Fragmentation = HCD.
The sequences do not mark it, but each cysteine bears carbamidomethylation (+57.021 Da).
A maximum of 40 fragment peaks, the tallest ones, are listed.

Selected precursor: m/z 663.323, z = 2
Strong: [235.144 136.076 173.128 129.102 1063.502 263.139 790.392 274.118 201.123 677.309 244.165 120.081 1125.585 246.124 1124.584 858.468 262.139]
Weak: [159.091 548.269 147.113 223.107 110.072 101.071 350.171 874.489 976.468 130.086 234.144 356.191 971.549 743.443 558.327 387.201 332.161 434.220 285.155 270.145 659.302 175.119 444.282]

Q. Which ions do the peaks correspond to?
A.
  262.139 y2 +KD
  434.220 y4 +TA
  548.269 y5 +N
  677.309 y6 +E
  790.392 y7 +I
  976.468 y8 +W
  1063.502 y9 +S
  263.139 b2 +YV
  350.171 b3 +S
  659.302 y6-18
  332.161 b3-18
  235.144 a2
  246.124 SW-28 internal
  274.118 SW internal
  387.201 SWI internal
  136.076 Imm-Y
  159.091 Imm-W

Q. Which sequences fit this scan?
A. YVSWIENTAKD
Confidence: 99%

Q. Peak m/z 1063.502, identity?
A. What appears at m/z 1063.502 is y9, namely the last 9 residues (SWIENTAKD), charge 1+.

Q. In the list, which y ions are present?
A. y2, y4, y5, y6, y7, y8 and y9.

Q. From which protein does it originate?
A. Probable inactive serine protease 37 (PRSS37, A4D1T9), residues 224 to 234.

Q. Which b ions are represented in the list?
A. b2 and b3.